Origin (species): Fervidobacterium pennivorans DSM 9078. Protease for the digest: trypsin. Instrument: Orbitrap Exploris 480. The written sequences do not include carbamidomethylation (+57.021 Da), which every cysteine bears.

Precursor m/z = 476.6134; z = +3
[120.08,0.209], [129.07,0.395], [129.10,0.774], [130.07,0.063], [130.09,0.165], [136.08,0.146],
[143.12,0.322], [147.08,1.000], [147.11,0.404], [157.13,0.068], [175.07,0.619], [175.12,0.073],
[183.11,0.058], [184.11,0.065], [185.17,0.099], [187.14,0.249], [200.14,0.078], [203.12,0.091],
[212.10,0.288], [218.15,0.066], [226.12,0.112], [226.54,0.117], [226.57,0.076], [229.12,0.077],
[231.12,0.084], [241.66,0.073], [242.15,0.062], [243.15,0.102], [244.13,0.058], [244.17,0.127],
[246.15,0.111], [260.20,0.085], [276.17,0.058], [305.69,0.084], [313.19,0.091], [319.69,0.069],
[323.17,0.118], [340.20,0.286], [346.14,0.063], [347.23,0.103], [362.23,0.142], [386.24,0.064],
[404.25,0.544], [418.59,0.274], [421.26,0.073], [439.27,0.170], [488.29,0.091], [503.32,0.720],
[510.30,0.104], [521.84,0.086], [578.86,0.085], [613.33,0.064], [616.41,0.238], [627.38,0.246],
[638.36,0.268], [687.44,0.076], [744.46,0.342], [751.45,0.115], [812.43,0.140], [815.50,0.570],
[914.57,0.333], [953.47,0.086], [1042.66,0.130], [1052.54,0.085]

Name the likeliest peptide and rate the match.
{"SSPNKVAGAIVGSLK": 0.99}

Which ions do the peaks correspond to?
ion	m/z
y1 +K	147.11
y2 +L	260.20
y3 +S	347.23
y4 +G	404.25
y5 +V	503.32
y6 +I	616.41
y7 +A	687.44
y8 +G	744.46
y9 +A	815.50
y10 +V	914.57
y11 +K	1042.66
y11^2	521.84
y12^2 +N	578.86
y13^2 +P	627.38
y13^3	418.59
b2 +SS	175.07
b6	613.33
b9 +AGA	812.43
y1-H2O	129.10
y1-NH3	130.09
y4-H2O	386.24
a2	147.08
a3	244.13
internal AG	129.07
internal PN-CO	184.11
internal PN	212.10
internal GAI	242.15
internal NK	243.15
internal PNK	340.20
internal PNKV	439.27
internal PNKVA	510.30